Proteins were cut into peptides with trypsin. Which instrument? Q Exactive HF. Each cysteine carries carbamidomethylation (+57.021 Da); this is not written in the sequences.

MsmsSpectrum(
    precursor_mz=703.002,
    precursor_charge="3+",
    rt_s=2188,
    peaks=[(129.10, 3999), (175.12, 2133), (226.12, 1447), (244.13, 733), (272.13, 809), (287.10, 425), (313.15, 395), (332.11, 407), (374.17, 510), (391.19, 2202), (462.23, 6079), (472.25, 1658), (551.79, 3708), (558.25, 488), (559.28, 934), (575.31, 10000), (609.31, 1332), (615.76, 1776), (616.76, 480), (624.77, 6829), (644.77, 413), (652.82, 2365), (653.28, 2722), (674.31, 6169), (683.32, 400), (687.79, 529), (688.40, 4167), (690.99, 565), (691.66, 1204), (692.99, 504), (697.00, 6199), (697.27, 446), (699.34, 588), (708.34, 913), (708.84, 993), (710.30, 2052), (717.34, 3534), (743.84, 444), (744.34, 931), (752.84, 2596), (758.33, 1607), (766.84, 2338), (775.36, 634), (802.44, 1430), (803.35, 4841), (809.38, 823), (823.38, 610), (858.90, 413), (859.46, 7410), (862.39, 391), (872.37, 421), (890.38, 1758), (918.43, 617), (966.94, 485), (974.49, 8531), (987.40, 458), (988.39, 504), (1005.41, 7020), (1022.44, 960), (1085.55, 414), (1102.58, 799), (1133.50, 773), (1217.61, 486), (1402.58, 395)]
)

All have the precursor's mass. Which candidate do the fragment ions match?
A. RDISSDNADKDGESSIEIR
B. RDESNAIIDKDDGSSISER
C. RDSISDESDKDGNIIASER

Answer: C

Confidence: 99%
Explained peaks: y1 175.12, y3 391.19, y4 462.23, y5 575.31, y6 688.40, y7 802.44, y8 859.46, y9 974.49, y10 1102.58, y10(2+) 551.79, y11 1217.61, y11(2+) 609.31, y12(2+) 652.82, y13(2+) 717.34, y17(2+) 918.43, b2 272.13, b4 472.25, b5 559.28, b6 674.31, b7 803.35, b8 890.38, b9 1005.41, b10 1133.50, b11(2+) 624.77, b12(2+) 653.28, b13(2+) 710.30, b14(2+) 766.84, b15(2+) 823.38, b16(2+) 858.90, b18(2+) 966.94, y3-NH3 374.17, y10-NH3 1085.55, y13-H2O(2+) 708.34, b8-H2O 872.37, b9-H2O 987.40, b9-NH3 988.39, b10-H2O(2+) 558.25, b11-H2O(2+) 615.76, b12-NH3(2+) 644.77, b13-NH3 1402.58, b14-NH3(2+) 758.33, a8 862.39, prec-H2O(3+) 697.00, int DK 244.13, int DGN 287.10, int SDE 332.11, y13-H2O(2+) isotope 708.84